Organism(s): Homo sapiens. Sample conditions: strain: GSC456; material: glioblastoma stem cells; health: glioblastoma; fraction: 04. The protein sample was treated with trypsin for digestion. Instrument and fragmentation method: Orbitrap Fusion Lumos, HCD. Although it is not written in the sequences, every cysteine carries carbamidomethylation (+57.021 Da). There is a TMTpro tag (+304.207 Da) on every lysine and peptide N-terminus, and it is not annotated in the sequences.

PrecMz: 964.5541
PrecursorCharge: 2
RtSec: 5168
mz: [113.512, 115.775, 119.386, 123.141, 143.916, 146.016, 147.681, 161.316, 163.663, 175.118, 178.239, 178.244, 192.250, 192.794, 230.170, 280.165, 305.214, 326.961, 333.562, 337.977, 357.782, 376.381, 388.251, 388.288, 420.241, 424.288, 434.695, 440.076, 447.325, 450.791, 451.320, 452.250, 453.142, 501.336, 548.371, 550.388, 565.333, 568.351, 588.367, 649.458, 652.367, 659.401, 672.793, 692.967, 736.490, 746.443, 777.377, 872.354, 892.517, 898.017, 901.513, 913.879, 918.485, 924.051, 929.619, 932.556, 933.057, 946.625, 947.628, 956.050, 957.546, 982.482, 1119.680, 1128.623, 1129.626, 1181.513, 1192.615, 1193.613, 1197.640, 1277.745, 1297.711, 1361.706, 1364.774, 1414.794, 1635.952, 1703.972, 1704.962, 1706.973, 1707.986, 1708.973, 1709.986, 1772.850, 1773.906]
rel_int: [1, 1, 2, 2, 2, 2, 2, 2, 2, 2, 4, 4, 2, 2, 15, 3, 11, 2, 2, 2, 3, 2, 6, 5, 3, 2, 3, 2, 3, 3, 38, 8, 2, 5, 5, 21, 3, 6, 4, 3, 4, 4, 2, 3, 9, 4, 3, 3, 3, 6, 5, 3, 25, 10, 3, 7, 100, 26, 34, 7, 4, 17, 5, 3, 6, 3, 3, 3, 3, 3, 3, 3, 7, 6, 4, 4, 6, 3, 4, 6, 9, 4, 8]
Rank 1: M[Oxidation]LSASGDPISVVK
Estimated probability: 0.99
Runners-up: nothing close
Formula: C72[13C]14H148N16[15N]4O26S
Share of listed intensity explained: 35%
Cleavages seen: 8 of 12
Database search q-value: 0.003
Taxon: Homo sapiens
Observed mass: 1927.094 Da
Fragment assignments:
tag ion	305.21
y1	451.32
b1	452.25
b2-CH4SO	501.34
y2	550.39
b2	565.33
b3-CH4SO	588.37
y3	649.46
b3	652.37
b4-CH4SO	659.40
y4	736.49
b7-CH4SO	918.49
precursor-CH4SO++	932.56
y6	946.63
precursor-NH3++	956.05
b7	982.48
b9-CH4SO	1128.62
b9	1192.62
b9 M+1	1193.61